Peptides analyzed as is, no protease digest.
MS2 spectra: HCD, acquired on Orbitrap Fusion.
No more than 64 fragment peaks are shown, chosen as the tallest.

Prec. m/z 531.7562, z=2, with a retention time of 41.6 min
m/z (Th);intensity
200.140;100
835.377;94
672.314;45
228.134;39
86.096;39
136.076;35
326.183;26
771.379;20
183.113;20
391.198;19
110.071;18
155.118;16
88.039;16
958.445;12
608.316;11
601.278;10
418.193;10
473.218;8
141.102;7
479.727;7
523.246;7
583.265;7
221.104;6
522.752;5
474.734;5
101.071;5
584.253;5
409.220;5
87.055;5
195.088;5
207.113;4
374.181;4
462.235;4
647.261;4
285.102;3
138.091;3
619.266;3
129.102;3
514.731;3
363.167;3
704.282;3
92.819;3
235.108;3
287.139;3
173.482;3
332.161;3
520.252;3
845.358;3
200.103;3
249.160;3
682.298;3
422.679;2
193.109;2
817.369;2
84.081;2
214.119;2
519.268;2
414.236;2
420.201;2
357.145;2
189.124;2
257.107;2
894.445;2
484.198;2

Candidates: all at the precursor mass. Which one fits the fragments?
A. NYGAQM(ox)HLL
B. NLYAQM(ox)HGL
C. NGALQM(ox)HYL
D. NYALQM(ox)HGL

Candidate B, NLYAQM(ox)HGL. Matching the b and y ions to the spectrum gives 1 for A, 11 for B, 1 for C and 6 for D.

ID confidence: 99%
Peak annotations:
immonium L/I: 86.10
a1: 87.06
immonium Q: 101.07
immonium H: 110.07
immonium Y: 136.08
y2: 189.12
int. HG: 195.09
int. AQ: 200.10
a2: 200.14
int. YA-CO: 207.11
b2: 228.13
int. YA: 235.11
int. M(ox)H-CO: 257.11
int. M(ox)H: 285.10
y3: 326.18
int. YAQ: 363.17
b3: 391.20
y4-CH4SO: 409.22
y7^2: 418.19
b4: 462.24
y4: 473.22
y8^2: 474.73
int. AQM(ox)H: 484.20
precursor-H2O^2: 522.75
precursor-NH3^2: 523.25
y5-NH3: 584.25
y5: 601.28
y6-CH4SO: 608.32
y6: 672.31
y7-CH4SO: 771.38
y7: 835.38